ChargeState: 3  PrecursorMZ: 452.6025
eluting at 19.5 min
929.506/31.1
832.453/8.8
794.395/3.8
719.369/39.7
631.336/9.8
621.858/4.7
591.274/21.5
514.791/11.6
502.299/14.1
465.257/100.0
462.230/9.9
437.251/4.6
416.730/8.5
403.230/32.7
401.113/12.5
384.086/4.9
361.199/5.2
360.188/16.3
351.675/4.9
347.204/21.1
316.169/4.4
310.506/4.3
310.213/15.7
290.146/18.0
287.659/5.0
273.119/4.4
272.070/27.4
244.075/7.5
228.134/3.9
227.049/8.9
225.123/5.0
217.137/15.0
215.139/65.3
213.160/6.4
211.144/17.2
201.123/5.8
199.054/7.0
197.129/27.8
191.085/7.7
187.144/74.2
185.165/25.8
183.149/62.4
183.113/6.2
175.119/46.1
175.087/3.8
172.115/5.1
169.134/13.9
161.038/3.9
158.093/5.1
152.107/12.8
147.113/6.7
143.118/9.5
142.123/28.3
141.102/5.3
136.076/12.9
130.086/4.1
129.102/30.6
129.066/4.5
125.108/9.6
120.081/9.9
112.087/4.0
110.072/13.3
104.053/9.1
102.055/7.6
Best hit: LTLVPIKEDATR
Estimated probability: 99%
Chemical formula: C60H106N16O19 | Precursor mass error: +2.7 ppm | Bonds covered: 10 of 11 | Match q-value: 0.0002 | Residues the ladder does not order: A10-T11
Ion assignments: {"465.26": "y8++", "187.14": "a2", "215.14": "b2", "183.15": "int. PI-CO", "175.12": "y1", "719.37": "y6", "929.51": "y8", "197.13": "b2-H2O", "185.17": "int. LV-CO", "591.27": "y5", "347.20": "y3", "211.14": "int. PI", "360.19": "y6++", "310.21": "b3-H2O", "514.79": "y9++", "462.23": "y4", "832.45": "y7", "416.73": "y7++", "102.06": "imm. E", "213.16": "int. LV", "158.09": "y1-NH3", "351.68": "y6-NH3++", "621.86": "y11++", "112.09": "imm. R-NH3"}

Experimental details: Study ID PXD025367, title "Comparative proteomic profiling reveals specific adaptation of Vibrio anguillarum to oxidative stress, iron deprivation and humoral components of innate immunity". Species sampled: Vibrio anguillarum. Cultures in LB with 2% salt (LBs20) at 25°C harvested at several OD600 values or grown in M9va with salmon serum; pellet and secretome separated, bead homogenization, TCA precipitation, trypsin digestion, nanoLC-MS/MS on Ultimate 3000 with Q Exactive. Proteolysis: trypsin. Acquisition details: instrument Q Exactive, fragmentation HCD.